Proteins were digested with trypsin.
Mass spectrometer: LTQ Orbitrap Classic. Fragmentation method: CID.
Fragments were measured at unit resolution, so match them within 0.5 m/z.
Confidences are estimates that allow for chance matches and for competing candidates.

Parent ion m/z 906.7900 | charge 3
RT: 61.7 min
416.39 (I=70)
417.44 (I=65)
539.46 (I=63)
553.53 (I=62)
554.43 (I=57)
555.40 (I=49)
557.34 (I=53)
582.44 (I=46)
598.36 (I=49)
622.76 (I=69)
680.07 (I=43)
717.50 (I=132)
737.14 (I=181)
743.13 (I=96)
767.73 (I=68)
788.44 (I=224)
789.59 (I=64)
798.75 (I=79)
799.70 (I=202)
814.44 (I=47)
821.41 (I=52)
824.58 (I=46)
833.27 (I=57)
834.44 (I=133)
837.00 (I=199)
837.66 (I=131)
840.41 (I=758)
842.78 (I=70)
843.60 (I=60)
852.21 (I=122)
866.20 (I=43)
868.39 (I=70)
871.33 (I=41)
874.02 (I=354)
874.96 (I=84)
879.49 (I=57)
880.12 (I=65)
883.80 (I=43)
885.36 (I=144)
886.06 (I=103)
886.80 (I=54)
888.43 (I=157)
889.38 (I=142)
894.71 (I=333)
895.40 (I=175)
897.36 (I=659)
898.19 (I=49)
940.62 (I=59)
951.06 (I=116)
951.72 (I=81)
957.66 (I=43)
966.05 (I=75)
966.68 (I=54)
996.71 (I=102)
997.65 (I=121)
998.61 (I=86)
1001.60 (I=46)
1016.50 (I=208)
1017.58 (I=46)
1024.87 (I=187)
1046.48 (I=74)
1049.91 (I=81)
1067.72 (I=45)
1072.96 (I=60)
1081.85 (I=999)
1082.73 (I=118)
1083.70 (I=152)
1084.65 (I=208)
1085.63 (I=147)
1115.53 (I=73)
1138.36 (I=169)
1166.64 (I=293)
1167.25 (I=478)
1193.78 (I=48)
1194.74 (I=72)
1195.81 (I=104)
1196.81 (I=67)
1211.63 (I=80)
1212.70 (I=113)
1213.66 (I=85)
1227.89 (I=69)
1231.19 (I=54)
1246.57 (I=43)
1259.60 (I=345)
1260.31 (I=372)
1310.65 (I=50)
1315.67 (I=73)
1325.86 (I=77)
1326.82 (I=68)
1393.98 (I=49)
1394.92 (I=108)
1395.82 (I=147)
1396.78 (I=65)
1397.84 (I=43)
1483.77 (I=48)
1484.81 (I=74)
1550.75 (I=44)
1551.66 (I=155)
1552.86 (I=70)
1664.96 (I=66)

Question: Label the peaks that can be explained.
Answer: 717.50 is y7, 788.44 is y8, 1016.50 is y10, 1115.53 is y11, 680.07 is y13^2, 737.14 is y14^2, 837.00 is y16^2, 894.71 is y17^2, 951.06 is y18^2, 1024.87 is y19^2, 1081.85 is y20^2, 1138.36 is y21^2, 1166.64 is y22^2, 1231.19 is y23^2, 1259.60 is y24^2, 840.41 is y24^3, 874.02 is y25^3, 557.34 is b6, 1046.48 is b10, 1246.57 is b12, 852.21 is b16^2, 966.05 is b18^2, 1001.60 is b19^2, 1193.78 is b23^2, 885.36 is y9-18 or y17-18^2, 789.59 is y8 13C, 1017.58 is y10 13C

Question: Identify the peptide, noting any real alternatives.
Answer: VTGEGINM(+15.99)IDTVNDKVLDAGVEVADK (prob. 99%)